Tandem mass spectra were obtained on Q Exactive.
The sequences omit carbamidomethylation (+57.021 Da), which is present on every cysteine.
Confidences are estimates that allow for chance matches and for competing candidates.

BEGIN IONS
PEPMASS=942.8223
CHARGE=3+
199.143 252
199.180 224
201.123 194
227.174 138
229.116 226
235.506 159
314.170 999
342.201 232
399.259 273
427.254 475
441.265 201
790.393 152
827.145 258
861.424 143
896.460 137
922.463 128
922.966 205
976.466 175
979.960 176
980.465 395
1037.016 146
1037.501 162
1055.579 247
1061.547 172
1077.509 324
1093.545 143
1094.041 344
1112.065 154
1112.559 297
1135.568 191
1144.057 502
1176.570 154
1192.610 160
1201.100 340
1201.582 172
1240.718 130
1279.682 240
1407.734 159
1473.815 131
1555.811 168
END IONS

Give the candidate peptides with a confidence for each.
VVDLITNLDM[Oxidation]AAFQSHSGLSIFIYR
Probability: 0.99

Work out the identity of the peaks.
ion	m/z
y9	1055.579
y10	1192.610
y11	1279.682
y12	1407.734
y16(2+)	922.463
y17(2+)	979.960
y19(2+)	1093.545
y20(2+)	1144.057
b2	199.143
b3	314.170
b4	427.254
b11	1201.582
y19-64(2+)	1061.547
y20-64(2+)	1112.065
y20-17(2+)	1135.568
b10-18	1112.559
a4	399.259
int(LI-28)	199.180
int(LS)	201.123
int(LI)	227.174
int(DL)	229.116
int(DLI)	342.201
int(VDLI)	441.265
y16(2+) iso1	922.966
y17(2+) iso1	980.465
y19(2+) iso1	1094.041